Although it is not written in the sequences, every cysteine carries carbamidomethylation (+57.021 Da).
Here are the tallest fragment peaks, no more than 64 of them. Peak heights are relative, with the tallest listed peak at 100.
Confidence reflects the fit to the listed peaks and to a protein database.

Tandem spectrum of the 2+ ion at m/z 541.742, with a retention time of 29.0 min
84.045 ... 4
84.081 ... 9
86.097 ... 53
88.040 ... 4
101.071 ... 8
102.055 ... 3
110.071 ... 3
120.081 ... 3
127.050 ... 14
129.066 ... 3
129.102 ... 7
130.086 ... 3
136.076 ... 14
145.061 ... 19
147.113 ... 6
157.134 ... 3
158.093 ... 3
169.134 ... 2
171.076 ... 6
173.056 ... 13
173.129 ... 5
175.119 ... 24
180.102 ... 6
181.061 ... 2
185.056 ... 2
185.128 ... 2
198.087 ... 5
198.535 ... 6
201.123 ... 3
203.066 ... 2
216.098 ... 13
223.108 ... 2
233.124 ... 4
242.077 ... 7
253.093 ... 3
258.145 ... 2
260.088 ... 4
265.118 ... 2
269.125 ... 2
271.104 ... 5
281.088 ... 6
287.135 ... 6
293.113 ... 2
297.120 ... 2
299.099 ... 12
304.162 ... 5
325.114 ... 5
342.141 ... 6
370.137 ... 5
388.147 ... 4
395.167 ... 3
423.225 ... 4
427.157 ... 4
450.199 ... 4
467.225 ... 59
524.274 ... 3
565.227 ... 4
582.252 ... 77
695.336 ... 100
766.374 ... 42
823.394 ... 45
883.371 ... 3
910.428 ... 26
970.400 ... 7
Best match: GDSGALDYER (confidence 0.99)
Mods: none
Molecular formula: C44H67N13O19
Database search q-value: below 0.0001
Protein match: Putative alpha-actinin (G4VBW4)
Protein positions: 886-895
Taxon: Schistosoma mansoni
Peaks accounted for:
immonium E-H2O 84.045
immonium L/I 86.097
immonium D 88.040
internal GA-CO 101.071
immonium E 102.055
internal GA 129.066
immonium Y 136.076
a2 145.061
internal AL-CO 157.134
y1-NH3 158.093
b2 173.056
y1 175.119
internal DS-H2O 185.056
internal AL 185.128
internal SGA-H2O 198.087
internal DS 203.066
internal SGA 216.098
b3-H2O 242.077
b3 260.088
internal YE-CO 265.118
y2-NH3 287.135
internal YE 293.113
b4-H2O 299.099
y2 304.162
b5-H2O 370.137
b5 388.147
y3-NH3 450.199
y3 467.225
y4-NH3 565.227
y4 582.252
y5 695.336
y6 766.374
y7 823.394
y8 910.428

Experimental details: Material from Schistosoma mansoni was analysed. The sample: material: esophageal fragment; time: adult, 45 days after mouse infection. enzyme=trypsin.